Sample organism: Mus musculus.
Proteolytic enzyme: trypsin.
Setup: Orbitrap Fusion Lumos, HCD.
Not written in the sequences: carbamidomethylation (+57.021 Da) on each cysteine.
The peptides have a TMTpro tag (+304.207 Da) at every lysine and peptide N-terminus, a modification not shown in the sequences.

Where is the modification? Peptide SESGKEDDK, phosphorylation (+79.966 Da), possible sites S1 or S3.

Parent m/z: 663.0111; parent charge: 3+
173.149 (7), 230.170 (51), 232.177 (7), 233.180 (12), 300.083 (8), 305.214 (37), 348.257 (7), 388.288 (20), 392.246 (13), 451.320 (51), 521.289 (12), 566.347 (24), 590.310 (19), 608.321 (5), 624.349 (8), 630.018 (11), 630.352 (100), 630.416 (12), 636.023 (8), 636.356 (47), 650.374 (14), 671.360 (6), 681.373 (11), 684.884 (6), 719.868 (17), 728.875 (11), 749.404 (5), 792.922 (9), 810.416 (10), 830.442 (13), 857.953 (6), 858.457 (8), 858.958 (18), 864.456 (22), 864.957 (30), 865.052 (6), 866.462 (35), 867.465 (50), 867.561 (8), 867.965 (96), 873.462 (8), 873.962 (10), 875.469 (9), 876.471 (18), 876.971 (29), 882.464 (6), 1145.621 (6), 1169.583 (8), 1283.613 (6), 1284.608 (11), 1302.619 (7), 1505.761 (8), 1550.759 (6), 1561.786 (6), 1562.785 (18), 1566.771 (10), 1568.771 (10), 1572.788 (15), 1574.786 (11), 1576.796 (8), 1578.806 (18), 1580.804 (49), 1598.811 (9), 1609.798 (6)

With the modification at S3, the peptide reads SES[+79.9663]GKEDDK. The assignment to S3 agrees with b1 at 392.246 and b2 at 521.289, while the assignment to S1 does not.

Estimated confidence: near certain
Assigned peaks: y1 = 451.320; y2 = 566.347; y3 = 681.373; y4 = 810.416; y6²⁺ = 650.374; b1 = 392.246; b2 = 521.289; y7-H3PO4²⁺ = 684.884; y8-H3PO4²⁺ = 749.404; b3-H3PO4 = 590.310; b8-H3PO4²⁺ = 719.868; prec-H3PO4³⁺ = 630.352; tag ion = 305.214